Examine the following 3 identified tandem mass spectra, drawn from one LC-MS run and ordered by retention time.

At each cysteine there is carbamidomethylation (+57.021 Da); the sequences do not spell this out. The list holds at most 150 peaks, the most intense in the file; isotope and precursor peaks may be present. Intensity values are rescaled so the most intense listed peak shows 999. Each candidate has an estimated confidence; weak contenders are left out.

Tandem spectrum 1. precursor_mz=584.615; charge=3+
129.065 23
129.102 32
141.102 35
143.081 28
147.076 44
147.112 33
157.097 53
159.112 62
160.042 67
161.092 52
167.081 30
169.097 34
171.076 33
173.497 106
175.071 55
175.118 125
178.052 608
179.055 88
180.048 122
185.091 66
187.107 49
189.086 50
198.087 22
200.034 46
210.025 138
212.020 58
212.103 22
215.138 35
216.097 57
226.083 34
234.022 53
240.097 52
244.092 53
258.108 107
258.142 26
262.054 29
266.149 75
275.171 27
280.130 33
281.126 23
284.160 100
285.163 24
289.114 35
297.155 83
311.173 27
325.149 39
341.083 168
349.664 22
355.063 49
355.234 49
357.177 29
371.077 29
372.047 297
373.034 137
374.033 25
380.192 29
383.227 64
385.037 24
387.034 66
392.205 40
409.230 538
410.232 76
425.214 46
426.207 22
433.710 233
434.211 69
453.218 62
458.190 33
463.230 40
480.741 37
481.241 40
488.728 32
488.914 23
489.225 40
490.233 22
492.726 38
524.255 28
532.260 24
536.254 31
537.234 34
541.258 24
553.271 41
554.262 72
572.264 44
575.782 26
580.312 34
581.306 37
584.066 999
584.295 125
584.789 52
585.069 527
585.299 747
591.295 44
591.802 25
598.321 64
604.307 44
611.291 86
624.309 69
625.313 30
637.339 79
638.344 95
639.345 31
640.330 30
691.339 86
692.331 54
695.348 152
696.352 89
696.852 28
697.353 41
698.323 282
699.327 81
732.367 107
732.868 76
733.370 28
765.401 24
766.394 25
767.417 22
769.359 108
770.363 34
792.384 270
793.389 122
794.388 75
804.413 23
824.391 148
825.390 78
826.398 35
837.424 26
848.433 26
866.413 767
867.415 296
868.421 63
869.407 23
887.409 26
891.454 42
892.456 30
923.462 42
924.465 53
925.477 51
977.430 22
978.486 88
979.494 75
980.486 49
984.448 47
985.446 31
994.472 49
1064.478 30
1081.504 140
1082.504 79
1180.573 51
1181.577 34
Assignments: 175.118 [y1] | 409.230 [y3] | 524.255 [y4] | 611.291 [y5] | 698.323 [y6] | 349.664 [y6²⁺] | 769.359 [y7] | 866.413 [y8] | 433.710 [y8²⁺] | 994.472 [y9] | 1081.504 [y10] | 541.258 [y10²⁺] | 1180.573 [y11] | 640.330 [y12²⁺] | 732.367 [y14²⁺] | 175.071 [b2] | 289.114 [b3] | 572.264 [b6] | 392.205 [y3-NH3] | 488.728 [y9-H2O²⁺] | 489.225 [y9-NH3²⁺] | 1064.478 [y10-NH3] | 824.391 [y16-NH3²⁺] | 554.262 [b6-H2O] | 869.407 [b9-NH3] | 147.076 [a2] | 266.149 [internal PSV-H2O] | 284.160 [internal PSV] | 297.155 [internal QPA] | 383.227 [internal PSVV] | 458.190 [internal PASSD] | 598.321 [internal PSVVSQ] | 285.163 [internal PSV iso1] | 410.232 [y3 iso1] | 434.211 [y8²⁺ iso1] | 699.327 [y6 iso1] | 732.868 [y14²⁺ iso1] | 733.370 [y14²⁺ iso2] | 770.363 [y7 iso1] | 867.415 [y8 iso1] | 868.421 [y8 iso2] | 1082.504 [y10 iso1] | 1181.577 [y11 iso1]
First choice: SSNPSVVSQPASSDPHR, secure, 99%
Termini: one end was not made by the enzyme
Order not fixed by the main ion series: P4-S5, P15-H16

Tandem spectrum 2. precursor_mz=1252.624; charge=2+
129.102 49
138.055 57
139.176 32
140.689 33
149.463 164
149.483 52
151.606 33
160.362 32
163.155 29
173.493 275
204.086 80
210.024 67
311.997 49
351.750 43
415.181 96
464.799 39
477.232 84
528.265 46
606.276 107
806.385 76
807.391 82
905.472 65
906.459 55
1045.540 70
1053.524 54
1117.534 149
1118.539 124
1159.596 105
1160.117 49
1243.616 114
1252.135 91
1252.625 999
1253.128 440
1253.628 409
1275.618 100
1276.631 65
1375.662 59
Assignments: 477.232 [y5] | 606.276 [y6] | 806.385 [y8] | 905.472 [y9] | 1117.534 [y11] | 1275.618 [y13] | 415.181 [b4] | 528.265 [b5] | 129.102 [y1-H2O] | 1243.616 [parent-NH3²⁺] | 807.391 [y8 iso1] | 1118.539 [y11 iso1] | 1276.631 [y13 iso1]
First choice: ADLDISGTKVEVSAPDVSIEGSEGK via the M+1 peak, probable, 90%
Order not fixed by the main ion series: A1-D4, S6-V12, S13-A14, P15-D16, S18-I19, G21-K25

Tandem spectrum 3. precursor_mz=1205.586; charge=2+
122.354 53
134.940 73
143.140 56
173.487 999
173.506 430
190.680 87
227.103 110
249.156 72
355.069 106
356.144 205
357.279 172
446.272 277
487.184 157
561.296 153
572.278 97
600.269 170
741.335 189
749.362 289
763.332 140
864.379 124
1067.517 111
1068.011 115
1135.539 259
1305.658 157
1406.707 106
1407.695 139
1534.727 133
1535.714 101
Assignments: 446.272 [y4] | 561.296 [y5] | 749.362 [y7] | 864.379 [y8] | 1135.539 [y11] | 1305.658 [y13] | 1406.707 [y14] | 1534.727 [y15] | 1067.517 [y20²⁺] | 763.332 [b6] | 249.156 [a2] | 356.144 [internal PEE] | 487.184 [internal PEEM] | 600.269 [internal PEEMI] | 1068.011 [y20²⁺ iso1]
First choice: IYPEEMIQTGISAIDGMN[Deamidated]SIAR, probable, 90%
Order not fixed by the main ion series: I1-Y2, P3-M6, G10-I11, S12-I14, G16-M17, S19-R22

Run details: This one is from Mus musculus. The study asks why tumor-associated macrophages cross-present antigens poorly, linking this to hyperactive lysosomal cysteine protease activity, and tests a lysosome-targeted DNA nanodevice (E64-DNA) that inhibits these proteases in mouse tumor models. Proteomics compared whole-cell lysates of M1 and M2 bone marrow-derived macrophages and sorted M1-like and M2-like tumor-associated macrophages. Enzyme: trypsin. Note that the data were acquired on Orbitrap Fusion Lumos with HCD fragmentation.